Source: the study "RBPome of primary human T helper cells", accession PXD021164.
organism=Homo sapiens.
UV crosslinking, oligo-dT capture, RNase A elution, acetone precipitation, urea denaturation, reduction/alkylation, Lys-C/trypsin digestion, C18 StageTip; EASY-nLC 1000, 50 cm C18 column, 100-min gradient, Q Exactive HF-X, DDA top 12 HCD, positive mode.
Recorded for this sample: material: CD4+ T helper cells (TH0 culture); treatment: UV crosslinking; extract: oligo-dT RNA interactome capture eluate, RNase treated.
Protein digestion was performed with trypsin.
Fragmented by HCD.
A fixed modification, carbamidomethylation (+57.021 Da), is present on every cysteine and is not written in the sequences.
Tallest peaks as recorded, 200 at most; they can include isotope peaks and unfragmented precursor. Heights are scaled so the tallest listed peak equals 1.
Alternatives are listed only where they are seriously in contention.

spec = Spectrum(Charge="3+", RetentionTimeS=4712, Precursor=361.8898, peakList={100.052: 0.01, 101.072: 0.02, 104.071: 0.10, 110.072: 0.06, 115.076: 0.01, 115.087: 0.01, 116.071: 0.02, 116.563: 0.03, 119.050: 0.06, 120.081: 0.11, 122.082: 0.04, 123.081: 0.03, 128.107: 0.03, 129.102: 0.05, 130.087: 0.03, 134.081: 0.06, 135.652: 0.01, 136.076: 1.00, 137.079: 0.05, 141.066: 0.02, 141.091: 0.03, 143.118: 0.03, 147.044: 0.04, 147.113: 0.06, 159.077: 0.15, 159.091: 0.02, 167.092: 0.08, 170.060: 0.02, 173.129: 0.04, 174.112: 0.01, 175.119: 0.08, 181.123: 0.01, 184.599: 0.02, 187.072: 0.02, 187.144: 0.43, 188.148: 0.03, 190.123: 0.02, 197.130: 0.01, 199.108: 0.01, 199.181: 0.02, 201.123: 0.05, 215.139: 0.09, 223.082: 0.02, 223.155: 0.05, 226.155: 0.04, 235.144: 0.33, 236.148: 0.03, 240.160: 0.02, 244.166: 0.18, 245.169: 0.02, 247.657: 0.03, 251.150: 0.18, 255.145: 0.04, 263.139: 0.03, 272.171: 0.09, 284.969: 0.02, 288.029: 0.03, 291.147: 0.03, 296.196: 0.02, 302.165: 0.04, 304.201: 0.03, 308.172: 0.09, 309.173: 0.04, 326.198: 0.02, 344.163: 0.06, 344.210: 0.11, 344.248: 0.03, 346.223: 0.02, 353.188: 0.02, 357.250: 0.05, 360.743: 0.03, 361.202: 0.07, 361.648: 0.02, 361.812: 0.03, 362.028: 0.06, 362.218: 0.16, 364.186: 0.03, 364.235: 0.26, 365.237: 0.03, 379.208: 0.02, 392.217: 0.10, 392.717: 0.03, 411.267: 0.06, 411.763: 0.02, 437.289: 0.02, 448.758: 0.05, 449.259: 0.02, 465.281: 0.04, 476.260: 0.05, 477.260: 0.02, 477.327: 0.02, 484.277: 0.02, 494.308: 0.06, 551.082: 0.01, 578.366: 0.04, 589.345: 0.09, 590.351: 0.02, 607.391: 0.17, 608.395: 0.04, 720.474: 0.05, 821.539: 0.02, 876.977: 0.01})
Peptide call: YVTILHLPK - 99%
Mods: none
Formula: C53H86N12O12
Share of listed intensity explained: 43%
Bonds covered: 7 of 8
From protein: Granzyme A (GZMA, P12544)
Position in protein: 129-137
Order taken from the database: Y1-V2
Annotated peaks: [(147.113, "y1 +K"), (244.166, "y2 +P"), (357.250, "y3 +L"), (494.308, "y4 +H"), (247.657, "y4^2"), (607.391, "y5 +L"), (304.201, "y5^2"), (720.474, "y6 +I"), (411.267, "y7^2 +T"), (263.139, "b2 +YV"), (364.186, "b3 +T"), (129.102, "y1-H2O"), (130.087, "y1-NH3"), (226.155, "y2-H2O"), (235.144, "a2"), (364.235, "int. ILH"), (465.281, "int. TILH"), (110.072, "imm(H)"), (136.076, "imm(Y)"), (137.079, "imm(Y) M+1"), (236.148, "a2 M+1"), (245.169, "y2 M+1"), (365.237, "int. ILH M+1"), (608.395, "y5 M+1")]